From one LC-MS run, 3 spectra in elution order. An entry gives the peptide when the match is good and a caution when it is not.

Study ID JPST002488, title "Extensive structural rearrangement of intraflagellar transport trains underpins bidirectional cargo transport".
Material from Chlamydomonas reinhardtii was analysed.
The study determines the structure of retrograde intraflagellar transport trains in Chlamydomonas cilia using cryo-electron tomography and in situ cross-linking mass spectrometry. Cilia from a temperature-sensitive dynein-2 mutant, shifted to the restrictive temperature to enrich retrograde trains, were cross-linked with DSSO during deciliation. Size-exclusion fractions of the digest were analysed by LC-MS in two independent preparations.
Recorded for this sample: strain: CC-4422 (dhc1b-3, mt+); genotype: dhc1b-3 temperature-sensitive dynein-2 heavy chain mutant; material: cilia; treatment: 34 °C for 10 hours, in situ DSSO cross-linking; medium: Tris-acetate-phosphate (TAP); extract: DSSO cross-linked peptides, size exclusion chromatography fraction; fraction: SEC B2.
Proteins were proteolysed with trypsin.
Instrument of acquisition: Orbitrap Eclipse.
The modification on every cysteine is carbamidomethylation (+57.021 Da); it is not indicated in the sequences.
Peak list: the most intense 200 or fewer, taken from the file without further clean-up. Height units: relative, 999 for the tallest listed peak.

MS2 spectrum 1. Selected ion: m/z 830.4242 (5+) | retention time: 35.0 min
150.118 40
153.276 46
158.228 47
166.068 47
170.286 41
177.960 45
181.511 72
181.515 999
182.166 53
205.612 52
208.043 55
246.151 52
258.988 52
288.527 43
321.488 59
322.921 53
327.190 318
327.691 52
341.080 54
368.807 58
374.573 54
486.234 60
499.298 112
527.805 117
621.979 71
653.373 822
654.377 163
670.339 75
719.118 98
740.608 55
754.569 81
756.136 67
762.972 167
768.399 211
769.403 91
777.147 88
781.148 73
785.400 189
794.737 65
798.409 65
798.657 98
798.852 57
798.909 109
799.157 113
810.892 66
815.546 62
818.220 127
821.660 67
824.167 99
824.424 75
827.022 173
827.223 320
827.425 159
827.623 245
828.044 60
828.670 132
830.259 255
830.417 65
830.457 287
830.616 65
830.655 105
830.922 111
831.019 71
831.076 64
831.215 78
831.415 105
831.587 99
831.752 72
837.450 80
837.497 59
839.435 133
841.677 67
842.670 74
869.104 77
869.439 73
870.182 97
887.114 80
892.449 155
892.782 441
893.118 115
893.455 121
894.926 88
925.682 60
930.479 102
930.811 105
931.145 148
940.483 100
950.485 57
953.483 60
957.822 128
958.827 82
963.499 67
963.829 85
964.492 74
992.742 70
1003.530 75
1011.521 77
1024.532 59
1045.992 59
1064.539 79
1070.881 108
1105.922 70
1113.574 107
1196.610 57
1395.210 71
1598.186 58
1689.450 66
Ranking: {"TSDNAVADKIDGKFVGFSVKPSDPQAITFTATADPGPLNR": 0.60}
Explained peaks: 327.190 y6 2+, 327.691 y6 2+ 13C, 499.298 y4, 653.373 y6, 654.377 y6 13C, 768.399 y7, 769.403 y7 13C, 827.022 p-NH3 5+, 827.223 p-NH3 5+ 13C, 827.425 p-NH3 5+ 13C2, 827.623 p-NH3 5+ 13C3, 839.435 y8, 892.449 b26 3+, 892.782 b26 3+ 13C, 893.118 b26 3+ 13C2, 893.455 b26 3+ 13C3, 940.483 y9, 1011.521 y10

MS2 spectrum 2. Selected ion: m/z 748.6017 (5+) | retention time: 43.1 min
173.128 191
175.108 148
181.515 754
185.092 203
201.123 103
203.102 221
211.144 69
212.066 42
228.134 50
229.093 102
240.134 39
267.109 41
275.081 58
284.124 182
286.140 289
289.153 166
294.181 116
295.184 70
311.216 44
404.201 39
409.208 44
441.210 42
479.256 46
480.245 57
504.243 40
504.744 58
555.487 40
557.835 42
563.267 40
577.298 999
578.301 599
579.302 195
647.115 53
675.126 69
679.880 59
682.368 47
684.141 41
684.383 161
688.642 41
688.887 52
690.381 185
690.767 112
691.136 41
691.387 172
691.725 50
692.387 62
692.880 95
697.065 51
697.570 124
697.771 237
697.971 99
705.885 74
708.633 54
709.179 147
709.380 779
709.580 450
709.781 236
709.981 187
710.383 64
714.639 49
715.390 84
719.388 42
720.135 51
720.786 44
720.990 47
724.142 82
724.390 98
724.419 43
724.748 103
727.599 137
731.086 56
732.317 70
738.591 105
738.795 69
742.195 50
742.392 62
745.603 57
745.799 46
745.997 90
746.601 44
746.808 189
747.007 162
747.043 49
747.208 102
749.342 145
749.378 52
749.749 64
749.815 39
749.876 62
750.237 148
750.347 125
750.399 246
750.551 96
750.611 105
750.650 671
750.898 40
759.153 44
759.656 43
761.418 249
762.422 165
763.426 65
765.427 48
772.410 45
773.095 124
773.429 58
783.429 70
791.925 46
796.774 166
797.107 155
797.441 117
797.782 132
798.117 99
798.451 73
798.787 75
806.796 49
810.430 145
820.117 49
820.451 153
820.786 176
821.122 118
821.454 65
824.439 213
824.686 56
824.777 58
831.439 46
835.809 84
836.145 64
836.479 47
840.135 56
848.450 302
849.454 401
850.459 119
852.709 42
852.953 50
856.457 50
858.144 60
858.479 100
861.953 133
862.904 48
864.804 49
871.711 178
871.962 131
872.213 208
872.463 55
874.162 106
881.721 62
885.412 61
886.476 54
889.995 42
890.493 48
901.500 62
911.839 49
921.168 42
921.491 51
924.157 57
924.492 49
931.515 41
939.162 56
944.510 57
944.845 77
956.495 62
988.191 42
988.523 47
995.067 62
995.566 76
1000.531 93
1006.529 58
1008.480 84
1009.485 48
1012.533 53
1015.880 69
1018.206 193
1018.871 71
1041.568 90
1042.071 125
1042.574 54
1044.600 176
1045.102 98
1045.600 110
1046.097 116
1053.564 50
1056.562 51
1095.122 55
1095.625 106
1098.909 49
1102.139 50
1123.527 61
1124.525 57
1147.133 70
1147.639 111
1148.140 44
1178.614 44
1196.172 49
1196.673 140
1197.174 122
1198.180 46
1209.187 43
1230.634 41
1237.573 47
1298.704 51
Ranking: {"TTTPSLSFDKVPVLKEHSLPLVINNCSAIPADFK": 0.90}
Calculated mass: 3737.9702 Da | Bond coverage: 10 of 33 | Source protein: Uncharacterized protein (CHLRE_01g025400v5, A0A2K3E6E5) | Location: 793-826
Explained peaks: 175.108 a2, 185.092 b2-H2O, 203.102 b2, 284.124 int PAD, 286.140 b3-H2O, 289.153 y5 2+, 294.181 y2, 409.208 y3, 480.245 y4, 504.744 y9 2+, 577.298 y5, 578.301 y5 13C, 579.302 y5 13C2, 690.381 y6, 761.418 y7, 762.422 y7 13C, 763.426 y7 13C2, 848.450 y8, 886.476 y16 2+, 1008.480 y9, 1009.485 y9 13C

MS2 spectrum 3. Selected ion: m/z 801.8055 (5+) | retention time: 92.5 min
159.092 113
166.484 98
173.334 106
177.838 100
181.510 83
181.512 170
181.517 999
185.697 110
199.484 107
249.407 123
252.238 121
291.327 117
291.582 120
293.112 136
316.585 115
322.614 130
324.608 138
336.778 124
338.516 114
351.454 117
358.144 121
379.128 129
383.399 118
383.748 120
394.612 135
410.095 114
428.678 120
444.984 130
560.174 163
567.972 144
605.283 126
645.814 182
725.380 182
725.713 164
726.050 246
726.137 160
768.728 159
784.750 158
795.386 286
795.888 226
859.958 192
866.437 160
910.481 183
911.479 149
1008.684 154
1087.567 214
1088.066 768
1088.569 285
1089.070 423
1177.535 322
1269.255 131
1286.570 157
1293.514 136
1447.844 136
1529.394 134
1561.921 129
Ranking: {"YEVGAKEEEAALLEGLEPAWTQFQALLDETAGKLER": 0.60}
Explained peaks: 159.092 immonium W, 293.112 b2, 645.814 b12 2+, 725.380 y19 3+, 725.713 y19 3+ 13C, 726.050 y19 3+ 13C2, 795.386 b15 2+, 795.888 b15 2+ 13C, 859.958 y15 2+, 910.481 y16 2+, 1087.567 y19 2+, 1177.535 b11